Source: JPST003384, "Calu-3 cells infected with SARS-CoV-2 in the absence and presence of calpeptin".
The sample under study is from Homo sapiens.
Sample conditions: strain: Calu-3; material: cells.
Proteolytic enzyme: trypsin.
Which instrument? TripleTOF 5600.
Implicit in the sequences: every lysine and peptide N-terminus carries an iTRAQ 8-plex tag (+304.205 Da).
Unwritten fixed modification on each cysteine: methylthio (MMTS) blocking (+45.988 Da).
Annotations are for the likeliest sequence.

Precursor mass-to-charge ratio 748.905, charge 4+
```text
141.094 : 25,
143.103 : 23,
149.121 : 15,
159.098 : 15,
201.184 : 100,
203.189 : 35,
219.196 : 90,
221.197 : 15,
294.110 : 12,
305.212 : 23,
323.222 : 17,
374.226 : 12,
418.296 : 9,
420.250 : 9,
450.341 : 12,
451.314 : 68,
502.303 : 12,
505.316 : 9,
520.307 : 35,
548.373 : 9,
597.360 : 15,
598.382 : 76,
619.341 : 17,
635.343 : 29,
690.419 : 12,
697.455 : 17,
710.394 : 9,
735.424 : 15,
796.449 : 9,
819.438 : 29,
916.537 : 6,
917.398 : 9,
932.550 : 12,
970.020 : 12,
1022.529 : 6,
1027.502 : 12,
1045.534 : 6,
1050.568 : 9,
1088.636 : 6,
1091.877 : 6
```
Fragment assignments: 451.31 -> y1 +K | 598.38 -> y2 +F | 697.46 -> y3 +V | 520.31 -> b2 +SQ | 690.42 -> b4 +VA | 819.44 -> b5 +E | 932.55 -> b6 +L | 1027.50 -> b13++ | 1022.53 -> y12-NH3++ | 305.21 -> intact tag
Top candidate: SQVAELNDDDKDDEIVFK (90%)
Calculated mass: 2991.5805 Da | Intensity explained: 34% | Backbone bonds with an ion: 8 of 17 | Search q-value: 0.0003 | From protein: MKI67 FHA domain-interacting nucleolar phosphoprotein (NIFK, Q9BYG3) | Residues: 247-264 | Measured neutral mass: 2991.591 Da | Residues the ladder does not order: S1-Q2, V3-A4, N7-D13, E14-I15